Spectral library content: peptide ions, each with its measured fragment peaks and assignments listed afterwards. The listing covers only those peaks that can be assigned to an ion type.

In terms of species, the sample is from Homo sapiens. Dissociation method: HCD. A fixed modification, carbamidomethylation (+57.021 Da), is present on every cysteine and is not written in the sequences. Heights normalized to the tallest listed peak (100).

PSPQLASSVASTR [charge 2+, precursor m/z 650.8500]
157.098 / 7 (a2)
175.120 / 22 (y1)
185.093 / 14 (b2)
313.151 / 7 (internal SPQ)
339.202 / 19 (internal PQL)
363.199 / 22 (y3)
410.204 / 19 (b4)
417.211 / 7 (y4-NH3)
434.236 / 70 (y4)
501.276 / 6 (y10-H2O²⁺)
533.305 / 26 (y5)
558.804 / 20 (y11²⁺)
559.305 / 25 (y11²⁺+i)
594.322 / 13 (b6)
620.336 / 45 (y6)
707.369 / 100 (y7)
778.405 / 86 (y8)
891.495 / 36 (y9)
Confidence: very high

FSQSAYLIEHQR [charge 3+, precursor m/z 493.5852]
110.072 / 4 (imm(H))
120.081 / 100 (imm(F))
136.076 / 28 (imm(Y))
175.119 / 14 (y1)
198.088 / 5 (internal SQ-H2O)
199.180 / 19 (internal LI-CO)
207.113 / 28 (a2)
216.098 / 15 (internal SQ)
217.098 / 3 (b2-H2O)
227.175 / 7 (internal LI)
235.107 / 11 (b2)
249.160 / 5 (internal YL-CO)
277.155 / 4 (internal YL)
303.178 / 11 (y2)
322.140 / 12 (internal SAY)
341.684 / 5 (y5²⁺)
345.155 / 4 (b3-H2O)
398.226 / 9 (y6²⁺)
423.208 / 4 (y3-NH3)
433.169 / 7 (b4-NH3)
435.226 / 4 (internal SAYL)
440.236 / 29 (y3)
479.758 / 10 (y7²⁺)
515.278 / 5 (y8²⁺)
551.268 / 4 (y4-H2O)
558.794 / 11 (y9²⁺)
569.279 / 50 (y4)
613.817 / 11 (y10-H2O²⁺)
614.313 / 18 (y10-NH3²⁺)
665.340 / 3 (y5-NH3)
666.342 / 8 (y11²⁺)
682.366 / 48 (y5)
795.446 / 35 (y6)
958.510 / 23 (y7)
1029.545 / 12 (y8)
1116.577 / 13 (y9)
Confidence: very high

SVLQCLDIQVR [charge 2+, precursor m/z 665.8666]
101.071 / 9 (imm(Q))
112.087 / 4 (imm(R-NH3))
133.043 / 4 (imm(C(cam)))
158.092 / 16 (y1-NH3)
159.113 / 100 (a2)
175.119 / 63 (y1)
187.108 / 53 (b2)
242.150 / 32 (internal LQ)
257.162 / 5 (y2-NH3)
274.187 / 11 (y2)
300.192 / 11 (b3)
385.218 / 6 (y3-NH3)
389.149 / 12 (internal CLD)
402.181 / 6 (internal LQC)
402.246 / 17 (y3)
515.330 / 56 (y4)
613.328 / 4 (y5-NH3)
630.357 / 39 (y5)
743.441 / 35 (y6)
886.444 / 4 (y7-NH3)
903.471 / 83 (y7)
1013.517 / 6 (y8-H2O)
1014.504 / 21 (y8-NH3)
1031.529 / 32 (y8)
1144.615 / 20 (y9)
Confidence: very high

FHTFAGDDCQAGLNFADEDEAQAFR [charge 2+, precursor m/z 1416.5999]
110.071 / 13 (imm(H))
175.119 / 17 (y1)
239.113 / 7 (internal HT)
257.139 / 18 (a2)
285.134 / 100 (b2)
368.170 / 18 (b3-H2O)
386.181 / 42 (b3)
393.224 / 10 (y3)
515.237 / 13 (b4-H2O)
521.281 / 8 (y4)
592.315 / 19 (y5)
721.362 / 38 (y6)
776.329 / 18 (b7)
891.348 / 13 (b8)
965.426 / 27 (y8)
1151.477 / 16 (y10)
1179.435 / 16 (b10)
1298.536 / 25 (y11)
1408.058 / 13 (p-NH3²⁺)
1412.580 / 21 (y12)
1653.748 / 28 (y15)
Confidence: very high